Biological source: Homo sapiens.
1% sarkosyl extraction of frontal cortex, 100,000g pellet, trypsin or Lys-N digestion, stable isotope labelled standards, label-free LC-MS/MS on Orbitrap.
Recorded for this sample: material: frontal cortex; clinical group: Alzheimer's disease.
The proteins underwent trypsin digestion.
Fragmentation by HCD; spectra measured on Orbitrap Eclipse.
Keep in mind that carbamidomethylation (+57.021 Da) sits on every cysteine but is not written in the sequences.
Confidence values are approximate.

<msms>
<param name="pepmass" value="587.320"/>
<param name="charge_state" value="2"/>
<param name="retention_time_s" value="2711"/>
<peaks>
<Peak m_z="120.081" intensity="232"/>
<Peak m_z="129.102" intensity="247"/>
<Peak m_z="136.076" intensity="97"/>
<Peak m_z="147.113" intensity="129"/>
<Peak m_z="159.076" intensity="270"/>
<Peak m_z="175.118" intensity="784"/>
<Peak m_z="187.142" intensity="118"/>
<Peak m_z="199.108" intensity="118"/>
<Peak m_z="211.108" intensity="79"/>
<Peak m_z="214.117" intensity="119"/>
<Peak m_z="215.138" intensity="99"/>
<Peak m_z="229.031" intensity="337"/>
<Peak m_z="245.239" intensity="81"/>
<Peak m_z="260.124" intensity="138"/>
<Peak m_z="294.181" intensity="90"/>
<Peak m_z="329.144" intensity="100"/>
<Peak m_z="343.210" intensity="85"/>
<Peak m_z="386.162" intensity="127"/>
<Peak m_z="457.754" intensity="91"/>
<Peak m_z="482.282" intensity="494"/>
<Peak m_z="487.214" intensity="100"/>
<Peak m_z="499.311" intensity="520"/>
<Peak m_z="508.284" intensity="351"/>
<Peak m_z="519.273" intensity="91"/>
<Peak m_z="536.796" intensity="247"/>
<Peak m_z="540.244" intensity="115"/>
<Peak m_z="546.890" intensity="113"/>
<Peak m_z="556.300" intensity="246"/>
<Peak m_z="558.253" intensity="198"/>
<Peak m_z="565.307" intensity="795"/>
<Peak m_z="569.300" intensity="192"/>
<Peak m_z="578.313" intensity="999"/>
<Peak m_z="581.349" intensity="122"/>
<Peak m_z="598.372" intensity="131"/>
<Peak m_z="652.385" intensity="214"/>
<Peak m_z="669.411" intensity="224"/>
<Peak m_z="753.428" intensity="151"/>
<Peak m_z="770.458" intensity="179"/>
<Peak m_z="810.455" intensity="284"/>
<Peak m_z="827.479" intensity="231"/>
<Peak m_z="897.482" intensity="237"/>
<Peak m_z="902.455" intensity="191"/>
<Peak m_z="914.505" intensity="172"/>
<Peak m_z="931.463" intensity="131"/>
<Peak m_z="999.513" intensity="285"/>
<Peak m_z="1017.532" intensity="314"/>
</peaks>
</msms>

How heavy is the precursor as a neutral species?
Evaluating 2 × (m/z − 1.00728) gives 1172.625 Da.

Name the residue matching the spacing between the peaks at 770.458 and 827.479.
That is a gap of 57.021, so it matches glycine (G) (residue mass 57.021).

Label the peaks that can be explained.
175.118 -> y1, 499.311 -> y4, 598.372 -> y5, 669.411 -> y6, 770.458 -> y7, 827.479 -> y8, 914.505 -> y9, 457.754 -> y9²⁺, 508.284 -> y10²⁺, 536.796 -> y11²⁺, 159.076 -> b2, 260.124 -> b3, 999.513 -> b11, 482.282 -> y4-NH3, 581.349 -> y5-NH3, 652.385 -> y6-NH3, 753.428 -> y7-NH3, 810.455 -> y8-NH3, 897.482 -> y9-NH3, 329.144 -> b4-H2O, 386.162 -> b5-H2O, 487.214 -> b6-H2O, 558.253 -> b7-H2O, 578.313 -> precursor-H2O²⁺

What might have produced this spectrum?
TGTSGTAVPARR [high]

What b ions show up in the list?
b2, b3 and b11.

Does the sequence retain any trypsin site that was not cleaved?
Yes, 1: after R11.